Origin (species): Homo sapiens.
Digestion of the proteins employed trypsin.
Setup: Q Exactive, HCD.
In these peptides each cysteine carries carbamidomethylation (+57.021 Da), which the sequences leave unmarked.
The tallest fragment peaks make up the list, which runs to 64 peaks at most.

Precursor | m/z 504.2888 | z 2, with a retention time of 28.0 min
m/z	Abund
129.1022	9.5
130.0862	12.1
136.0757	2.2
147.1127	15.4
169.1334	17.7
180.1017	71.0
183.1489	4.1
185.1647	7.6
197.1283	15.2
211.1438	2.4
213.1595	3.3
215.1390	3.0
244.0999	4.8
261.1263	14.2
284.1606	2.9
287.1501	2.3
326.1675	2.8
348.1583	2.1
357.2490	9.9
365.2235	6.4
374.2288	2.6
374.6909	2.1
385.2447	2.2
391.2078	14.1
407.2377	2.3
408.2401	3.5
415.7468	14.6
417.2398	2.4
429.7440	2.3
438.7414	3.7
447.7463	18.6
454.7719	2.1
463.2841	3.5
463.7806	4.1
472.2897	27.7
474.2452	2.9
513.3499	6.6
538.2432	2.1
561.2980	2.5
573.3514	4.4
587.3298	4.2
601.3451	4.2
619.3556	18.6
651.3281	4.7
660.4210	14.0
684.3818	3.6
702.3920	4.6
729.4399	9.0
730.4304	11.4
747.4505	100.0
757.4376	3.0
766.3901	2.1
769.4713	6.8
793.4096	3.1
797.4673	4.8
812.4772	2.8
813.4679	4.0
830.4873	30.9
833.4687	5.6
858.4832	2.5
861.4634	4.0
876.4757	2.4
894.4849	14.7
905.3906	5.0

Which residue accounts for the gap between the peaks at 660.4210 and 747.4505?
The match is serine (S): gap 87.0295, residue mass 87.0320.

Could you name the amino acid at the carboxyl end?
Lysine, i.e. K.

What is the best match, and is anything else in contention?
#1 LM[Oxidation]SFRPIK (0.99)

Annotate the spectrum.
747.4505 = y6 | 830.4873 = y7-CH4SO | 472.2897 = parent-CH4SO^2 | 447.7463 = y7^2 | 147.1127 = y1 | 197.1283 = b2-CH4SO | 894.4849 = y7 | 415.7468 = y7-CH4SO^2 | 261.1263 = b2 | 391.2078 = internal SFR | 660.4210 = y5 | 130.0862 = y1-NH3 | 730.4304 = y6-NH3 | 357.2490 = y3 | 129.1022 = y1-H2O | 729.4399 = y6-H2O | 513.3499 = y4 | 365.2235 = y6-H2O^2 | 833.4687 = a7 | 797.4673 = b7-CH4SO | 651.3281 = b5 | 587.3298 = b5-CH4SO | 183.1489 = internal PI-CO | 861.4634 = b7 | 438.7414 = y7-H2O^2 | 684.3818 = b6-CH4SO | 284.1606 = b3-CH4SO | 326.1675 = b5^2 | 374.2288 = y6^2 | 876.4757 = y7-H2O | 211.1438 = internal PI | 348.1583 = b3 | 538.2432 = internal M[Oxidation]SFR | 374.6909 = b6^2

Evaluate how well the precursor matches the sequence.
Theoretical m/z 504.2890; mass error -0.3 ppm.

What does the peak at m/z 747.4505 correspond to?
m/z 747.4505 is assigned as y6, that is, the last 6 residues (SFRPIK), charge 1+.

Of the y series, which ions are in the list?
y1, y3, y4, y5, y6 and y7.